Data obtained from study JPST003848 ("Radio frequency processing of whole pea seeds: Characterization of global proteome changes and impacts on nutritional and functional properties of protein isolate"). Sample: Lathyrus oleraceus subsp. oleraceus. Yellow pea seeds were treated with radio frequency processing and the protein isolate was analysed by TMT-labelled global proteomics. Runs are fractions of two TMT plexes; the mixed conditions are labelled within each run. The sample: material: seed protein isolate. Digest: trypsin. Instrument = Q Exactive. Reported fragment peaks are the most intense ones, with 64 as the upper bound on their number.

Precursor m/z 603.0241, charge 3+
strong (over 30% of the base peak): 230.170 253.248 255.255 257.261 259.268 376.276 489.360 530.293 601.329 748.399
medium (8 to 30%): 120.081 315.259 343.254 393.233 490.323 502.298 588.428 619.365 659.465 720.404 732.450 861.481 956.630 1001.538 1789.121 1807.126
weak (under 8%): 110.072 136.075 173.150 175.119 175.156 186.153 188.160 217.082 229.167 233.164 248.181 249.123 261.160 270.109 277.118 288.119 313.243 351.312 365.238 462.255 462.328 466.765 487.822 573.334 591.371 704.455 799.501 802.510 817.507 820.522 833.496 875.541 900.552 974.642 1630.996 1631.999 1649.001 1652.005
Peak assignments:
y1+ +K[TMT6plex]	376.28
y2+ +I	489.36
y3+ +V	588.43
y4+ +A	659.47
y6+ +SE	875.54
b1+ +[TMT6plex]-Y	393.23
b2+ +H	530.29
b3+ +A	601.33
b4+ +F	748.40
b5+ +L	861.48
b6++ +A	466.77
b7-H2O+	1001.54
a1+	365.24
a2+	502.30
a3+	573.33
a4+	720.40
int(ASE-H2O)	270.11
int(ASE)	288.12
imm(H)	110.07
imm(F)	120.08
imm(Y)	136.08
whole tag	230.17
Peptide: [TMT6plex]-YHAFLASEAVIK[TMT6plex]
ID confidence: 99%
Other candidates: none
Modified residues: a TMT 6/10/11-plex tag on the N-terminus and a TMT 6/10/11-plex tag on K12
Elemental formula: C80[13C]8H137N17[15N]2O21
Calculated mass: 1806.0446 Da
Intensity explained: 46%
Bond coverage: 10 of 11
Precursor neutral mass: 1806.050 Da